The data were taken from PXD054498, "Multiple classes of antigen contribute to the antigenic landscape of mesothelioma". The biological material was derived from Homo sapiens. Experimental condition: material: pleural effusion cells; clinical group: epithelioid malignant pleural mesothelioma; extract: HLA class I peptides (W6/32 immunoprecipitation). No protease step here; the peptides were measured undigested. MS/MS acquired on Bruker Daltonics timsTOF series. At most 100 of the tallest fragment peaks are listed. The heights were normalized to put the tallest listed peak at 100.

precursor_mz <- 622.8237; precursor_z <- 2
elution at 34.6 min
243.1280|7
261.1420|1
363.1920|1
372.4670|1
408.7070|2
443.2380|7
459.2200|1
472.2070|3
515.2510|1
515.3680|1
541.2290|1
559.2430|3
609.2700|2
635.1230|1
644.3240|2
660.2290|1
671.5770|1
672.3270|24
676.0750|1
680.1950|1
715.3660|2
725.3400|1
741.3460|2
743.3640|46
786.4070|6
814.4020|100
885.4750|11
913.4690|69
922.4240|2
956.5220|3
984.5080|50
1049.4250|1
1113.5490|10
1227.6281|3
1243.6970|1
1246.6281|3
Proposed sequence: READSIAAVAEL (prob. 99%)
Mods: none
Mass error: -6.4 ppm
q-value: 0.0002
Protein match: Ecotropic viral integration site 5 protein homolog (EVI5, O60447)
Position in protein: 653-664
Measured neutral mass: 1243.633 Da
Residues the ladder does not order: R1-D4
Labelled peaks:
814.4020  b8
913.4690  b9
984.5080  b10
743.3640  b7
672.3270  b6
885.4750  a9
1113.5490  b11
243.1280  y2-18
786.4070  a8
956.5220  a10
472.2070  b4
559.2430  b5
715.3660  a7
644.3240  a6
541.2290  b5-18
261.1420  y2